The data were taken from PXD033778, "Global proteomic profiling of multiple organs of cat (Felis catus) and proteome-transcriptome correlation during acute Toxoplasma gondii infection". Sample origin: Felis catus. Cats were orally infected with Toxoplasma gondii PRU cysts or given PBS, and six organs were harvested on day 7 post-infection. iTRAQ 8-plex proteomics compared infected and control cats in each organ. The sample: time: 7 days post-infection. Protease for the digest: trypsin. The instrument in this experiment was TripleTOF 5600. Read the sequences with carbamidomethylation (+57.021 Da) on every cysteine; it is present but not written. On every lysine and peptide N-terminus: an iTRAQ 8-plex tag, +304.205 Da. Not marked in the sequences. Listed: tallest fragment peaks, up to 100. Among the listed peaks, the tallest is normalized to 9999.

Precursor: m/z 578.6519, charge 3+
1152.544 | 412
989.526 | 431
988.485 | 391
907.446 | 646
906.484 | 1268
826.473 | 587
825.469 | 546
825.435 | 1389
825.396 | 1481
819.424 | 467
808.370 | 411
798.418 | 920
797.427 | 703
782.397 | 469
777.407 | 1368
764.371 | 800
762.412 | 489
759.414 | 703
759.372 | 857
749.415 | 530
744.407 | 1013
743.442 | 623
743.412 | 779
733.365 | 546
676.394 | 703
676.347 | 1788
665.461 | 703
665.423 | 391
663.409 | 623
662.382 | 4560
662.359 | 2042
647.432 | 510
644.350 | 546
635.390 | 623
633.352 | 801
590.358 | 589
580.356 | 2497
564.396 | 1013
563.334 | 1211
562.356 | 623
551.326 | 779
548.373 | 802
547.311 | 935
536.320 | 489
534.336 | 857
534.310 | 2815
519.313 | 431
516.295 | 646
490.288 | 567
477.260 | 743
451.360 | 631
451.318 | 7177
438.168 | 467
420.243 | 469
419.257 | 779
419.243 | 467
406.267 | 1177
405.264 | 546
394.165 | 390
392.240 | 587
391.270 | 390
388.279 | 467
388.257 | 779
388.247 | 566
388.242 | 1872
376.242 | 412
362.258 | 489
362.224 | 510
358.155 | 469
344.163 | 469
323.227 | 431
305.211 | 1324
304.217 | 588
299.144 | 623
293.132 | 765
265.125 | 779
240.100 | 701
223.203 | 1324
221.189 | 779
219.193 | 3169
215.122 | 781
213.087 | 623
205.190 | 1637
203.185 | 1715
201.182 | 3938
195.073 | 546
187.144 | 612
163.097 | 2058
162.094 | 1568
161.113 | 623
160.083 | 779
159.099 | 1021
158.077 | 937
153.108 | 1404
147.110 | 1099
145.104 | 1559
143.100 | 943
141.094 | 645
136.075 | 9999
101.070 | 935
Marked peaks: y1 +K at 451.318, y2 +L at 564.396, y3 +T at 665.461, b1 +N at 419.257, b2 +Q at 547.311, b3 +E at 676.347, b4 +T at 777.407, y3-H2O at 647.432, b7-H2O at 1152.544, a2 at 519.313, a4 at 749.415, Q immonium at 101.070, Y immonium at 136.075, whole tag at 305.211
Candidate peptides: {"NQETYETLK": "99%"}
Elemental formula: C62[13C]14H124N18[15N]2O25; Calculated mass: 1732.9457 Da; Precursor mass error: -6.8 ppm; Intensity explained: 26%; Residues whose order the peaks leave open: Y5-E6